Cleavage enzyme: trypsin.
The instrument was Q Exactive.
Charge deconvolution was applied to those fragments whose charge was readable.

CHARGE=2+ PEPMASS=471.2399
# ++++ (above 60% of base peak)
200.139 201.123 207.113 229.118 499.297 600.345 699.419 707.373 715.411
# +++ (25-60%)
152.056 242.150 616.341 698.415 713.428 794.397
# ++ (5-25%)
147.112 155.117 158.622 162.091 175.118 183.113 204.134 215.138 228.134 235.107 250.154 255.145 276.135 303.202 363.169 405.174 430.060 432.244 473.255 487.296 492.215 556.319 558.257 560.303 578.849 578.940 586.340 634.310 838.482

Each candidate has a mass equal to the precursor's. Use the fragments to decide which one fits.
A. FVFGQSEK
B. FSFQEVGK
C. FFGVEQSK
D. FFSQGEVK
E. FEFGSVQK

Candidate B. Matches (b and y ions) = 2 for A, 8 for B, 2 for C, 4 for D and 2 for E.

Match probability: 0.99
Annotated peaks: 147.112 -> y1, 204.134 -> y2, 303.202 -> y3, 432.244 -> y4, 560.303 -> y5, 707.373 -> y6, 794.397 -> y7, 235.107 -> b2, 207.113 -> a2, 405.174 -> internal FQE